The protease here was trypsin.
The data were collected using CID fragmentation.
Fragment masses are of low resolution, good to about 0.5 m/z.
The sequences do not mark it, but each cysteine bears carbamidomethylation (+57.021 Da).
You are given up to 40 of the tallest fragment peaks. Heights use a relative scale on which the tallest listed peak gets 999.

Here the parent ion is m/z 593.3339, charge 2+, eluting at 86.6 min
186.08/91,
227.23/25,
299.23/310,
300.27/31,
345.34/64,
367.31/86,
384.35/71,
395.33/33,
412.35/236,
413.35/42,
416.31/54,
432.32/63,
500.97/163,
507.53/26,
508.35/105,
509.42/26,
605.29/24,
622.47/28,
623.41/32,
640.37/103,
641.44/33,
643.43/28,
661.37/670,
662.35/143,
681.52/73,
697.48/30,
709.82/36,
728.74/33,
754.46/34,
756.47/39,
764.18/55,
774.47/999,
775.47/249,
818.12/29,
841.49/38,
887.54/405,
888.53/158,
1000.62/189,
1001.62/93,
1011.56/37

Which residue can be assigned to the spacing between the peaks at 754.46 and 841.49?
The step is 87.03; serine (S) has residue mass 87.03 and matches it.

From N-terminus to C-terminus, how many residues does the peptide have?
Its length is 12 residues.

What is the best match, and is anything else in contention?
GQLILDGGSGIR
Reliability: secure

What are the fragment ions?
b2 = 186.08, b3 = 299.23, y3 = 345.34, a4 = 384.35, b4-NH3 = 395.33, b4 = 412.35, b4 isotope = 413.35, y4 = 432.32, y10++ = 500.97, b5-NH3 = 508.35, b5-NH3 isotope = 509.42, b6-H2O = 622.47, b6-NH3 = 623.41, b6 = 640.37, b6 isotope = 641.44, y7-H2O = 643.43, y7 = 661.37, y7 isotope = 662.35, b7 = 697.48, b8 = 754.46, y8-H2O = 756.47, y8 = 774.47, y8 isotope = 775.47, b9 = 841.49, y9 = 887.54, y9 isotope = 888.53, y10 = 1000.62, y10 isotope = 1001.62, b11 = 1011.56

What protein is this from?
MBL fold metallo-hydrolase (B9G79_02745, A0A1Z3N504, Bdellovibrio bacteriovorus), residues 74 to 85.

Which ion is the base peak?
The m/z 774.47 peak is y8, meaning the last 8 residues (LDGGSGIR), charge 1+.

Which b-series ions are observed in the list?
b2, b3, b4, b6, b7, b8, b9 and b11.

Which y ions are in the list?
y3, y4, y7, y8, y9 and y10.